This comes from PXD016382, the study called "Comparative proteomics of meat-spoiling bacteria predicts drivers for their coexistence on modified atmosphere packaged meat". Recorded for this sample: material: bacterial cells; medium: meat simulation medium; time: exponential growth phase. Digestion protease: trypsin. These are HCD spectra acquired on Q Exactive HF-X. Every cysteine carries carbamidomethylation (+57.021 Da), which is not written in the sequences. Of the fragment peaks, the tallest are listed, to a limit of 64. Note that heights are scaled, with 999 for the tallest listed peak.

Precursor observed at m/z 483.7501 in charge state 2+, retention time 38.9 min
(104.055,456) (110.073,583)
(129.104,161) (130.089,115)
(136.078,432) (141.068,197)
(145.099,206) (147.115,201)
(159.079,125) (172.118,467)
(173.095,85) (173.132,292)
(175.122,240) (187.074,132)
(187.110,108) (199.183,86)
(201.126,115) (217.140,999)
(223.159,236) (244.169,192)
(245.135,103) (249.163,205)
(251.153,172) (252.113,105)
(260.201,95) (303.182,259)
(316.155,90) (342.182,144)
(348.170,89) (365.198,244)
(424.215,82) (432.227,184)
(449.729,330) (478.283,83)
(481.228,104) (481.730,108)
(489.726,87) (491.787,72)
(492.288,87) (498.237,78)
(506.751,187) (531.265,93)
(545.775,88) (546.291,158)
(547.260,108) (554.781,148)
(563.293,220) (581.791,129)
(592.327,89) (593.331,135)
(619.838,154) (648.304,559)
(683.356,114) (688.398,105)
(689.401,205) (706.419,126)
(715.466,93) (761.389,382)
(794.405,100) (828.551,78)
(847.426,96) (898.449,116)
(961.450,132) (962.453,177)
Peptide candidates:
#1 TAEELFEK | 85%
#2 something unlisted | 15%
Formula: C43H67N9O16 | Error: +15.6 ppm | Precursor neutral mass: 965.486 Da | Order not shown by the fragments: T1-A2, E3-E7
Explained peaks:
y_1 147.115
y_6 794.405
b_2 173.095
y_1-NH3 130.089
y_7-H2O 847.426
y_7-H2O 2+ 424.215
a_2 145.099